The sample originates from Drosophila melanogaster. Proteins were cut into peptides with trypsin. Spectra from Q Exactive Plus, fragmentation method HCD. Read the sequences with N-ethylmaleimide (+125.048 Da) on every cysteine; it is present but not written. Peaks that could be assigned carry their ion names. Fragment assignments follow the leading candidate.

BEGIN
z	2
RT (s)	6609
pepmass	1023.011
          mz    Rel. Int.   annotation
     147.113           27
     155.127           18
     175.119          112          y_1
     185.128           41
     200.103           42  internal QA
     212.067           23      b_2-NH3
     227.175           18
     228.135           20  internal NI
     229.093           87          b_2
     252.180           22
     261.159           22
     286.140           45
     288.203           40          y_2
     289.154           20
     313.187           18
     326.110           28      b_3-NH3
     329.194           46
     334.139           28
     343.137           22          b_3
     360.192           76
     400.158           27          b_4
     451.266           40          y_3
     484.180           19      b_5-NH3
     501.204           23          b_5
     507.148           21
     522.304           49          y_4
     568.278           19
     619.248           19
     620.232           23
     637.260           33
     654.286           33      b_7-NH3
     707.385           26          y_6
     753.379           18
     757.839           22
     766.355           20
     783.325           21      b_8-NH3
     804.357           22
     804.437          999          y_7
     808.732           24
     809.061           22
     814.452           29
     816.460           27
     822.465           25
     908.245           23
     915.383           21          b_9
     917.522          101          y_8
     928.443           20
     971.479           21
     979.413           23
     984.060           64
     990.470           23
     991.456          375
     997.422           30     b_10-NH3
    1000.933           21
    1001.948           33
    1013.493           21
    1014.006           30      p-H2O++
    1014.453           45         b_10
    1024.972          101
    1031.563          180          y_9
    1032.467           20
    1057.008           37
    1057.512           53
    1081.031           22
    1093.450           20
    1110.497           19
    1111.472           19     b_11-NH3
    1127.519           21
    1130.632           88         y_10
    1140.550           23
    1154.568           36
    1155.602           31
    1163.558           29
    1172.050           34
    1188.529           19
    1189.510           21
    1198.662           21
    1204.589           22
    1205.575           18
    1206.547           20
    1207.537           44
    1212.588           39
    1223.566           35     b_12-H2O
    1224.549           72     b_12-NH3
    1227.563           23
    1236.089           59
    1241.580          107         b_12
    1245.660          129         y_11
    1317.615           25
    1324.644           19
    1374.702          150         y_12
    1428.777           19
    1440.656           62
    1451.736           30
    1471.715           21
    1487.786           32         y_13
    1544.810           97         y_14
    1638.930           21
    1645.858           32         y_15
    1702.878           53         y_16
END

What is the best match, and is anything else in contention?
NNNGTGLEDVNIPGQAYLR (confidence 0.99)

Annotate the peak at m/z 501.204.
What appears at m/z 501.204 is b_5, namely the first 5 residues (NNNGT), charge 1+.